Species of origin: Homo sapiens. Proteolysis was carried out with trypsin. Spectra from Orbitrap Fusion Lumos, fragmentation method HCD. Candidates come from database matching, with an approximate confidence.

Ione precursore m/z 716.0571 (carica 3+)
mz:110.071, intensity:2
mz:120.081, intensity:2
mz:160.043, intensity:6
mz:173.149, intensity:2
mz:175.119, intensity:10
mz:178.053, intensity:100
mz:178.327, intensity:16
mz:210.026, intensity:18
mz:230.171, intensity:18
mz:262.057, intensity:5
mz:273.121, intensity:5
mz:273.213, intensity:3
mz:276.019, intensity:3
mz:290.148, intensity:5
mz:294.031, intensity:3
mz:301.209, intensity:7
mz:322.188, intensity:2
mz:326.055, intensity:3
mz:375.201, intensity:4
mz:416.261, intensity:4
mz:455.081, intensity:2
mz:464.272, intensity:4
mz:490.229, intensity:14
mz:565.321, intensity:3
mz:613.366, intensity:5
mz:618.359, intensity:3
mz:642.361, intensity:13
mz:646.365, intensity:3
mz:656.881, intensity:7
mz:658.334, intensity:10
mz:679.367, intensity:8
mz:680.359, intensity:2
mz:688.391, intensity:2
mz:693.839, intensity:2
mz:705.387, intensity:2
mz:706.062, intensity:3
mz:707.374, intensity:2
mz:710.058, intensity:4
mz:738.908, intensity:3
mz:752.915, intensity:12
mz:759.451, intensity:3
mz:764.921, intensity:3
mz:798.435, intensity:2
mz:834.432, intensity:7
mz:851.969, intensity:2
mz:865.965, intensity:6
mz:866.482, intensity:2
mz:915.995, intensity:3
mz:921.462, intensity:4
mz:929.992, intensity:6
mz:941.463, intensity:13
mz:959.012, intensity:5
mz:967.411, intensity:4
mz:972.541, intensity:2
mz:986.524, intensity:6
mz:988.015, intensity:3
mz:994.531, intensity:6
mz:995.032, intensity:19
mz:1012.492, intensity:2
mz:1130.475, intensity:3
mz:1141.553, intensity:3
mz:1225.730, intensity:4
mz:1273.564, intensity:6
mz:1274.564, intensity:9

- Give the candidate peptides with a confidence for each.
  (ac)-MSK(tmt)SESPK(tmt)EPEQLR, 99%

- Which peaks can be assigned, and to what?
  175.119 (y1), 230.171 (intact tag), 416.261 (y3), 613.366 (y8^2), 618.359 (b3), 642.361 (y5), 656.881 (y9^2), 688.391 (b8^2), 705.387 (b4), 710.058 (prec-H2O^3), 752.915 (b9^2), 764.921 (y11^2), 834.432 (b5), 865.965 (b11^2), 921.462 (b6), 929.992 (b12^2), 986.524 (b13^2), 1225.730 (y8)

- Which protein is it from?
  Heterogeneous nuclear ribonucleoprotein A1 (HNRNPA1, P09651), residues 1 to 14 (not unique: other genes encoding it, 1).

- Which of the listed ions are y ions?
  y1, y3, y5, y8, y9 and y11.